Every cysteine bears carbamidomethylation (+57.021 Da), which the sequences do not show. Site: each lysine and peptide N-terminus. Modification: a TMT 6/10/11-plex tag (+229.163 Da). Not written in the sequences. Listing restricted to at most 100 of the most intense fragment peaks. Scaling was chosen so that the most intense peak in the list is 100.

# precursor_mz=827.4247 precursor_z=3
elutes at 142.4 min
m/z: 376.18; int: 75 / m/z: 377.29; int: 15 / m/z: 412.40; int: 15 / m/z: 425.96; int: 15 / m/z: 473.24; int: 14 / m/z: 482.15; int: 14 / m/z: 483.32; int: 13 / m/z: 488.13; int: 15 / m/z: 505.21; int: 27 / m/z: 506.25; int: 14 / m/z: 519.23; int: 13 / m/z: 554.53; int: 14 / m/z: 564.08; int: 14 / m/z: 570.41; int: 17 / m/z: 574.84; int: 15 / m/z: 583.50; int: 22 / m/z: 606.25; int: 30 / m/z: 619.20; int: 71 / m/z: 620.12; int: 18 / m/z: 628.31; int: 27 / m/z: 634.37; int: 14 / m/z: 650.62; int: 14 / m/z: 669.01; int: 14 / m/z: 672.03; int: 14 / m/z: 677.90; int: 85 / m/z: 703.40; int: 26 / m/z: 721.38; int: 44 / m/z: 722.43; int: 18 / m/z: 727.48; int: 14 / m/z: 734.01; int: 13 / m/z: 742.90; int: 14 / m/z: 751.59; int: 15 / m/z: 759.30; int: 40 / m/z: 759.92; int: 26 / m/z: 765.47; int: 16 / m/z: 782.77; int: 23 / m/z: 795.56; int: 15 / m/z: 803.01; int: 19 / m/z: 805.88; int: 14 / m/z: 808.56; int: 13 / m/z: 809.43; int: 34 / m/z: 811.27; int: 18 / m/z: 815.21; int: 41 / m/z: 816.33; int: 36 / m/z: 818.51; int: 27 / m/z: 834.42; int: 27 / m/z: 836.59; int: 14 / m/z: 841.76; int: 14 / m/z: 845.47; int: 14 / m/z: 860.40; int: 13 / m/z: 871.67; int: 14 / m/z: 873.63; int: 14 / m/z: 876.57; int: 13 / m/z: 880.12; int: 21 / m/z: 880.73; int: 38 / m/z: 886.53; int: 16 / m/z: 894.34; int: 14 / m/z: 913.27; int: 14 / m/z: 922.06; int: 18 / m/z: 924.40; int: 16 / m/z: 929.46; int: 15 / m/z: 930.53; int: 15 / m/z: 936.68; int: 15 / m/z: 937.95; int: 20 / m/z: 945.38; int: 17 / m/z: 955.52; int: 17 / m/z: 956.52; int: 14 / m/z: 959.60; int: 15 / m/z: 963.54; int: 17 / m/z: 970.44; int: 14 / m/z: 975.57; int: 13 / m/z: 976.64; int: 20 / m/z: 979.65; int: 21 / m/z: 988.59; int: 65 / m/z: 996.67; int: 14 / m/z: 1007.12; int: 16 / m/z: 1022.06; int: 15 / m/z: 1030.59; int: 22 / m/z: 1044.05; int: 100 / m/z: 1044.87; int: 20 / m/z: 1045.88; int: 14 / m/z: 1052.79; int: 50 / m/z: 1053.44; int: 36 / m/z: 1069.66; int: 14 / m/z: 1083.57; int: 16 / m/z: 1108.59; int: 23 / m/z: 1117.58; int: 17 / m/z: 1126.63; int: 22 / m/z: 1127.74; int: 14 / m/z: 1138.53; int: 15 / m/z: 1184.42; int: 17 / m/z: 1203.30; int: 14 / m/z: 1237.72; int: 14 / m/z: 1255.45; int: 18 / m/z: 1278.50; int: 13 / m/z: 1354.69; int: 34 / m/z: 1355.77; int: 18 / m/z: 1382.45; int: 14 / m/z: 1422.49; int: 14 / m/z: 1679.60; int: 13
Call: PVGPEDMGATAVYELDTEK, 90%; else FQEEM(+15.99)DTVM(+15.99)KDPYK, 5%
Formula: C103[13C]8H176N22[15N]2O37S | Calculated mass: 2479.2558 Da | Matched intensity: 44% | Neutral mass: 2479.252 Da | Residues the ladder does not order: P1-E5, D6-M7, G8-A9
Fragment matches under the best match:
y1: 376.18
y1 iso1: 377.29
y2: 505.21
y3: 606.25
b11-H2O^2+: 619.20
b11^2+: 628.31
b12^2+: 677.90
y4: 721.38
y4 iso1: 722.43
b13^2+: 759.30
b14-H2O^2+: 815.21
y5: 834.42
b15^2+: 880.73
y14^2+: 886.53
b16^2+: 937.95
b7: 955.52
y6: 963.54
b17^2+: 988.59
b18-H2O^2+: 1044.05
b18^2+: 1052.79
b9: 1083.57
y7: 1126.63
y7 iso1: 1127.74
b10: 1184.42
b11: 1255.45
b12: 1354.69
b12 iso1: 1355.77

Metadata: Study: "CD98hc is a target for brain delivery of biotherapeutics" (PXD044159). The sample analysed here came from Homo sapiens. The peptides result from digestion with trypsin. Recorded with CID fragmentation (instrument: Orbitrap Fusion). Fragment m/z values are accurate only to about 0.5.